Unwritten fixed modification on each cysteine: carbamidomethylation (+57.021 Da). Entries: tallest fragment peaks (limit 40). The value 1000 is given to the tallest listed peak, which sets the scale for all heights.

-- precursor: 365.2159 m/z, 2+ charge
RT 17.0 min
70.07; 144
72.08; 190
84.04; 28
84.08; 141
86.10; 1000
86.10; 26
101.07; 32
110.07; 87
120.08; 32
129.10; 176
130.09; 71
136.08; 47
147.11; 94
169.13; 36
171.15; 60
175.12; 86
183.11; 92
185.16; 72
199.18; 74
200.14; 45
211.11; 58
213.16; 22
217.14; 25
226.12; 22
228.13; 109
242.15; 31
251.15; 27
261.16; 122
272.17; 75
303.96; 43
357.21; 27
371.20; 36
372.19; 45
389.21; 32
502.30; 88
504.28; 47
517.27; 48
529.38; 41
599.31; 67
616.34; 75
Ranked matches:
  VQGALNK (85%)
PTMs: none | Precursor error: -1.2 ppm | Bond coverage: 3 of 6 | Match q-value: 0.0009 | Protein match: Bile salt export pump (Abcb11, Q9QY30) | Location: 597-603 | Neutral mass: 728.417 Da
Annotation:
72.08: imm. V
84.04: imm. Q-NH3
84.08: imm. K-NH3
86.10: imm. L/I
101.07: imm. Q
129.10: y1-H2O
130.09: y1-NH3
147.11: y1
200.14: a2
211.11: b2-NH3
228.13: b2
242.15: int GAL
261.16: y2
357.21: y3-NH3
502.30: y5

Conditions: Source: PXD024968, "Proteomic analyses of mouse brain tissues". Source species: Mus musculus. Digested with trypsin. MS/MS on Q Exactive HF, fragmentation by HCD.